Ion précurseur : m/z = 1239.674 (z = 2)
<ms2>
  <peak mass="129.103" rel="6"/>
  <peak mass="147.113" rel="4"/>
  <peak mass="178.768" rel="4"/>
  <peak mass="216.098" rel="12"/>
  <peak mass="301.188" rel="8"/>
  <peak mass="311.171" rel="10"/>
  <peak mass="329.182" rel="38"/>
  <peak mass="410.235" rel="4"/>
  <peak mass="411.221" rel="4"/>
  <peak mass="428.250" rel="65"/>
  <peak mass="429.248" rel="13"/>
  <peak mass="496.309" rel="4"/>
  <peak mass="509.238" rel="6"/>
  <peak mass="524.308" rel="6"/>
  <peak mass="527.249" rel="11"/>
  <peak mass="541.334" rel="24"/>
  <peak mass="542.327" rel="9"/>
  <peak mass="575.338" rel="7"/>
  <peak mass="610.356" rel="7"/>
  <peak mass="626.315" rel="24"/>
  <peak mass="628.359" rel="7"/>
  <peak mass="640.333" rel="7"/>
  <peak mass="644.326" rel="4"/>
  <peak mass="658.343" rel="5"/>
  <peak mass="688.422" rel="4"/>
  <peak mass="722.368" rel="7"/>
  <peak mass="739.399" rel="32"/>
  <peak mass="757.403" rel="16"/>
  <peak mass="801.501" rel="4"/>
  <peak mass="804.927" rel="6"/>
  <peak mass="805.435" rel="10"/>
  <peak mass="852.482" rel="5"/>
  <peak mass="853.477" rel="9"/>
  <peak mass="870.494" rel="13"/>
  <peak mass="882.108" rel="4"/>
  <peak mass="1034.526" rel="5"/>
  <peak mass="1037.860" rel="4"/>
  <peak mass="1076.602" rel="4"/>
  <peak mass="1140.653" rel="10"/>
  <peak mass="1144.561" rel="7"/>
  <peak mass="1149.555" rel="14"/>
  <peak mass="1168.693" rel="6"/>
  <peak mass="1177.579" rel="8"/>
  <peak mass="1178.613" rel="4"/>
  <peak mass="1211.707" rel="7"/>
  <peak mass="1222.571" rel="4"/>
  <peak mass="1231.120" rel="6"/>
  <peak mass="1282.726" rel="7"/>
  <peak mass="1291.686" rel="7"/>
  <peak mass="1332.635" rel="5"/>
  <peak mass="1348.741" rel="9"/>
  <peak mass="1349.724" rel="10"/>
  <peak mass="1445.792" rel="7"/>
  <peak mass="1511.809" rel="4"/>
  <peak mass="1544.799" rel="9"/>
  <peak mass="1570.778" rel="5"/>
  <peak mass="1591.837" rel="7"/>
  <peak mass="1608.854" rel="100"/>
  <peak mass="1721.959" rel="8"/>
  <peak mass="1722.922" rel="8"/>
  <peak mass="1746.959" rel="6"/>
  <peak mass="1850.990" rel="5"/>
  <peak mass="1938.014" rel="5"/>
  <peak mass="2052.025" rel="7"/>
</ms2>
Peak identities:
| m/z | ion |
|---|---|
| 147.113 | y1 +K |
| 575.338 | y5 |
| 688.422 | y6 +I |
| 801.501 | y7 +L |
| 1076.602 | y10 +TSS |
| 1291.686 | y12 +TN |
| 1348.741 | y13 +G |
| 1511.809 | y14 +Y |
| 1608.854 | y15 +P |
| 804.927 | y15(2+) |
| 1721.959 | y16 +I |
| 1850.990 | y17 +E |
| 1938.014 | y18 +S |
| 216.098 | b2 +NT |
| 329.182 | b3 +L |
| 428.250 | b4 +V |
| 541.334 | b5 +I |
| 628.359 | b6 +S |
| 757.403 | b7 +E |
| 870.494 | b8 +I |
| 129.103 | y1-H2O |
| 1591.837 | y15-NH3 |
| 311.171 | b3-H2O |
| 410.235 | b4-H2O |
| 411.221 | b4-NH3 |
| 524.308 | b5-NH3 |
| 610.356 | b6-H2O |
| 739.399 | b7-H2O |
| 852.482 | b8-H2O |
| 853.477 | b8-NH3 |
| 301.188 | a3 |
| 805.435 | y15(2+) isotope |
Peptide candidates:
* NTLVISEIPYGTNTSSLIDSILK: 99%
Mods: none; Molecular formula: C110H184N26O38; Monoisotopic mass: 2477.3265 Da; Source protein: DNA topoisomerase (ATP-hydrolyzing) (Celly_2984, F0RCR9)

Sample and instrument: Species in the dataset: Cellulophaga lytica and Pseudosulfitobacter pseudonitzschiae. Recorded for this sample: material: cells from agar colonies; medium: RMAR agar (1.2% agar). The peptides result from digestion with trypsin. Recorded with HCD fragmentation (instrument: Orbitrap Exploris 480).